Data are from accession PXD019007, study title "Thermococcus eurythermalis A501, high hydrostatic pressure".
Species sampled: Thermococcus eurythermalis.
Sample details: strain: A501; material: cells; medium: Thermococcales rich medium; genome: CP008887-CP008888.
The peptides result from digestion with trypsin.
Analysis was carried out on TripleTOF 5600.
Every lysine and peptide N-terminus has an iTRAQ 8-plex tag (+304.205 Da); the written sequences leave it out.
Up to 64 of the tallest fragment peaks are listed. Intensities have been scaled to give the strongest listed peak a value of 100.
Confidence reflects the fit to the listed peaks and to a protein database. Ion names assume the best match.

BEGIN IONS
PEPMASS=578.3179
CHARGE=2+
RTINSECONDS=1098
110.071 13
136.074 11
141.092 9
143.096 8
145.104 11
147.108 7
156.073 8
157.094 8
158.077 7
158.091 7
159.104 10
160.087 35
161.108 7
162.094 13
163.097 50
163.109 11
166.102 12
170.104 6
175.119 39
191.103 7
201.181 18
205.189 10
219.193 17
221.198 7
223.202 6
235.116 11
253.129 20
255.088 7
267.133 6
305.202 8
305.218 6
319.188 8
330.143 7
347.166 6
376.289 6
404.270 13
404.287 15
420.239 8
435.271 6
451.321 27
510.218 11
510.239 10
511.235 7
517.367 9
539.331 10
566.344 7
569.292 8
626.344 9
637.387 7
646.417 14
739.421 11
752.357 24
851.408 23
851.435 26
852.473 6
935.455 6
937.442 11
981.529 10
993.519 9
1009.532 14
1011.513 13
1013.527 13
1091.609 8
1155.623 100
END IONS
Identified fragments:
136.074  immonium Y
158.091  y(1)-NH3
175.119  y(1)
330.143  y(3)-NH3
347.166  y(3)
376.289  a(1)
404.287  b(1)
510.239  y(4)
517.367  b(2)
646.417  b(3)
752.357  y(6)
981.529  b(6)
Possible identities:
1) VLEYGDR	98%
Mods: only the fixed ones | Molecular formula: C44[13C]7H82N13[15N]O16 | Matched intensity: 19% | Backbone bonds with an ion: 5 of 6 | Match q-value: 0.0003 | Source protein: AAA domain-containing protein (TEU_00155, A0A097QQX1) | Protein's organism: Thermococcus eurythermalis | Stretches of unproven order: G5-D6